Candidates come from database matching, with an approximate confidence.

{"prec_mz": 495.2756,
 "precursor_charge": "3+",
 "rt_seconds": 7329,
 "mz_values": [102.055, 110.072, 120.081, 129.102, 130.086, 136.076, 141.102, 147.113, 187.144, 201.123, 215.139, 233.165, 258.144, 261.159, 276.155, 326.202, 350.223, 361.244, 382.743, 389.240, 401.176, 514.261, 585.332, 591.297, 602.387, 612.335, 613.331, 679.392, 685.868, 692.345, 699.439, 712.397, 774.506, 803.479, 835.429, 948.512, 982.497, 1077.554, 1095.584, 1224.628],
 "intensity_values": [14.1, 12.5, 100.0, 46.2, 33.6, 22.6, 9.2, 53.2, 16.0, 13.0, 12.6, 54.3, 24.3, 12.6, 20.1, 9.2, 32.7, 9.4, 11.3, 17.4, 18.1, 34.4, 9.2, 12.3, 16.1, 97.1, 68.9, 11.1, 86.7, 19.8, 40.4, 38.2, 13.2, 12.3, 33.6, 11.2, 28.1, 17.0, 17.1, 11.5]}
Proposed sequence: LFYRVLTSDIEK
ID confidence: almost certain
Other candidates: none
Modifications: none; Molecular formula: C69H110N16O20; Calculated mass: 1482.8082 Da; Error: -2.2 ppm; Bonds covered: 8 of 11; Measured neutral mass: 1482.805 Da; Residues whose order the peaks leave open: Y3-V5, S8-D9
Peak annotations: y1 (147.113), y2 (276.155), y3 (389.240), y5 (591.297), y6 (692.345), y10++ (612.335), y11++ (685.868), b2 (261.159), b5 (679.392), b9 (1095.584), y1-H2O (129.102), y1-NH3 (130.086), y2-H2O (258.144), a2 (233.165), int(LT-CO) (187.144), int(LT) (215.139), imm. E (102.055), imm. F (120.081), imm. Y (136.076)

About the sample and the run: Taxon: Homo sapiens. Sarkosyl-insoluble pellets dissolved in hexafluoroisopropanol, dried, reduced/alkylated in urea, digested with Lys-C then trypsin, desalted on C18/Poros R3 stage tips; label-free LC-MS/MS on Q Exactive Plus Orbitrap. Proteolytic enzyme: trypsin. These are HCD spectra.